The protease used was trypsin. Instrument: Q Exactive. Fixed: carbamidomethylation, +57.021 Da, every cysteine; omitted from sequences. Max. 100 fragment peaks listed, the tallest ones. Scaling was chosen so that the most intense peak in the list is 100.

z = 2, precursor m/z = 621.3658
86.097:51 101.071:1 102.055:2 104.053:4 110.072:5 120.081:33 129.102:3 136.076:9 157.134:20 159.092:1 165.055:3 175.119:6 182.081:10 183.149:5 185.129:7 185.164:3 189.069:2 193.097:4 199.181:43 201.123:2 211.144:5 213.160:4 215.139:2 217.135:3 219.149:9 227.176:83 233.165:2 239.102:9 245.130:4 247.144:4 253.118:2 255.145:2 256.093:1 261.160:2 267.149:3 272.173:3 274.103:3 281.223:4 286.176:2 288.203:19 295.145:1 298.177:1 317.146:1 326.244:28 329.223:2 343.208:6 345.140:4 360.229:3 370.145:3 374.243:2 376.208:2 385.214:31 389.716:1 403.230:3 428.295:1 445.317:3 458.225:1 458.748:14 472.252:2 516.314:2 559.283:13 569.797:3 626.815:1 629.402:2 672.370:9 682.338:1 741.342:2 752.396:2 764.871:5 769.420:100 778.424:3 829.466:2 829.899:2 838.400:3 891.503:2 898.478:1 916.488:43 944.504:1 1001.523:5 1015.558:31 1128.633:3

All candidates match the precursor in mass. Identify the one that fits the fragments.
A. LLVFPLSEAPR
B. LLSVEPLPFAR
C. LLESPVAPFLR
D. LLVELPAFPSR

LLVFPLSEAPR, candidate A. Counting the matched b and y ions gives 14 for A, 5 for B, 5 for C and 7 for D.

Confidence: 0.99
Peak annotations: y7 (769.420); b2 (227.176); immonium L/I (86.097); a2 (199.181); y8 (916.488); immonium F (120.081); y9 (1015.558); y7^2 (385.214); b3 (326.244); y8^2 (458.748); y5 (559.283); y6 (672.370); VF-CO internal (219.149); y1 (175.119); y3 (343.208); PL-CO internal (183.149); PL internal (211.144); VF internal (247.144); LV internal (213.160); FP internal (245.130); LV-CO internal (185.164); LVF internal (360.229); y2 (272.173); FP-CO internal (217.135); y10 (1128.633); y4 (472.252); y7-H2O^2 (376.208); y2-NH3 (255.145); y7-NH3 (752.396); LS internal (201.123); immonium E (102.055); PLS internal (298.177); y8-H2O (898.478)